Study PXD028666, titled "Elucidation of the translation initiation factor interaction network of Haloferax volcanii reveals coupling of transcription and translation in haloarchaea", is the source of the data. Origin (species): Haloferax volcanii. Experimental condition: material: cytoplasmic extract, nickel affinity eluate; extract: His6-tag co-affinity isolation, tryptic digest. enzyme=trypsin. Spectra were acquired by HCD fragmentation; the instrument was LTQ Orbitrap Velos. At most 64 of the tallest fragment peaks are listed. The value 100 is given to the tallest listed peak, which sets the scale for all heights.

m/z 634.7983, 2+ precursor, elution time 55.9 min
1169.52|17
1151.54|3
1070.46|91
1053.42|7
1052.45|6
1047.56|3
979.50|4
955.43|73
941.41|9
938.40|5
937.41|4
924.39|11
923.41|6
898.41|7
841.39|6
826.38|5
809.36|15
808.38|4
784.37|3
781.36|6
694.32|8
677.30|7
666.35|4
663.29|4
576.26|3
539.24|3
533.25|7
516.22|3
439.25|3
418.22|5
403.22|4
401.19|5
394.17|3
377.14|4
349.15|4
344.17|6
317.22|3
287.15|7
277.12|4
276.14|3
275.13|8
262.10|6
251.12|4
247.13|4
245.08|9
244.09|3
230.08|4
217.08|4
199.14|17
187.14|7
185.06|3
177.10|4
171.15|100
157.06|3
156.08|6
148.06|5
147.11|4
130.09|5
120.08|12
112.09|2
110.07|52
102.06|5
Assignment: VVDGGFRFENE
P(correct): 0.99
Mass error: -1.0 ppm
Bonds covered: 8 of 10
Precursor neutral mass: 1267.582 Da
Specificity: one end was not made by the enzyme
Fragment annotation: y1 +E at 148.06 | y2 +N at 262.10 | y5 +RFE at 694.32 | y6 +F at 841.39 | y7 +G at 898.41 | y8 +G at 955.43 | y9 +D at 1070.46 | y10 +V at 1169.52 | b2 +VV at 199.14 | y2-H2O at 244.09 | y2-NH3 at 245.08 | y5-NH3 at 677.30 | y8-H2O at 937.41 | y8-NH3 at 938.40 | y9-H2O at 1052.45 | y9-NH3 at 1053.42 | y10-H2O++ at 576.26 | a2 at 171.15 | DGG internal at 230.08 | FE internal at 277.12 | DGGF internal at 377.14 | GGFR internal at 418.22 | Imm-E at 102.06 | Imm-R-NH3 at 112.09 | Imm-F at 120.08